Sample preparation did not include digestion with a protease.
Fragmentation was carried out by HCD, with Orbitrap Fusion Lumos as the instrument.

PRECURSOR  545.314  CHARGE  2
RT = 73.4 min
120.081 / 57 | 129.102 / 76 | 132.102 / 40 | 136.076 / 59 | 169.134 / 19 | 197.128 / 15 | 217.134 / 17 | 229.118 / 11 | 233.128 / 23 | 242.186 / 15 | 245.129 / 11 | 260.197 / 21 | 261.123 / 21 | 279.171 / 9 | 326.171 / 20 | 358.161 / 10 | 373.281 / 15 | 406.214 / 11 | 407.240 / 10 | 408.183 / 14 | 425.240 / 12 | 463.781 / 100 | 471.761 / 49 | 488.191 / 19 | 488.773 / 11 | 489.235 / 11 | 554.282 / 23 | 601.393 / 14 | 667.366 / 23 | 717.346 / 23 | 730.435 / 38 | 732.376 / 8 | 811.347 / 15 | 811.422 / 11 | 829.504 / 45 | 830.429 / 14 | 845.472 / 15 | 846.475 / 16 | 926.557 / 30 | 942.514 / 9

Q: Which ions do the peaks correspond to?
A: 132.102 = y1; 260.197 = y2; 373.281 = y3; 601.393 = y5; 730.435 = y6; 829.504 = y7; 926.557 = y8; 463.781 = y8²⁺; 261.123 = b2; 489.235 = b4; 717.346 = b6; 830.429 = b7; 242.186 = y2-H2O; 233.128 = a2; 169.134 = internal PV-CO; 197.128 = internal PV; 229.118 = internal VE; 326.171 = internal PVE; 358.161 = internal EVE; 425.240 = internal PVEV; 554.282 = internal PVEVE; 667.366 = internal PVEVEL; 136.076 = Imm-Y

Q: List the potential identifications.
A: YPVEVELKL (0.99)

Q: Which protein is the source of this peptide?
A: Deoxyribonuclease-1-like 1 (DNASE1L1, P49184), residues 266 to 274.